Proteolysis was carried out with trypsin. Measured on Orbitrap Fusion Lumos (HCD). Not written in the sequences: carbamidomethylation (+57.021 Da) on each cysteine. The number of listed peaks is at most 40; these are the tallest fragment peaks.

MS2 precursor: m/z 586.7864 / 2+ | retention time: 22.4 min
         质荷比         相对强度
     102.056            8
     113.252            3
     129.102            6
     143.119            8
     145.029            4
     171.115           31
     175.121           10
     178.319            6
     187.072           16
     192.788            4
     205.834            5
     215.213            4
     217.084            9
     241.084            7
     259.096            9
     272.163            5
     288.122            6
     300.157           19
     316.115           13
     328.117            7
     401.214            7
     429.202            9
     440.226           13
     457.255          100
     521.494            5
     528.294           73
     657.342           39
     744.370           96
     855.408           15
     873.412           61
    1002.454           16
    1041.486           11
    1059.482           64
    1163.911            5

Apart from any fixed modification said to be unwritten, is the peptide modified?
The answer is no.

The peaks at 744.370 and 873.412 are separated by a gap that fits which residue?
The residue mass of glutamate (E) is 129.043, which matches the gap of 129.042.

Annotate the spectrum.
175.121 y1 +R | 457.255 y4 +PGQ | 528.294 y5 +A | 657.342 y6 +E | 744.370 y7 +S | 873.412 y8 +E | 1002.454 y9 +E | 1059.482 y10 +G | 171.115 b2 +LG | 300.157 b3 +E | 429.202 b4 +E | 440.226 y4-NH3 | 855.408 y8-H2O | 143.119 a2 | 272.163 a3 | 187.072 int. GE | 217.084 int. ES | 241.084 int. EE-H2O | 259.096 int. EE | 288.122 int. SEA | 316.115 int. GEE | 102.056 immonium E

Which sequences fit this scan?
#1 LGEESEAPGQR 0.99

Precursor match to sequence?
The error is +9.6 ppm relative to the theoretical m/z of 586.7807.

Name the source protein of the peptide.
Eukaryotic translation initiation factor 4 gamma 1 (EIF4G1, Q04637), residues 1426 to 1436.

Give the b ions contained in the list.
b2, b3 and b4.

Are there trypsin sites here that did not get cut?
Zero.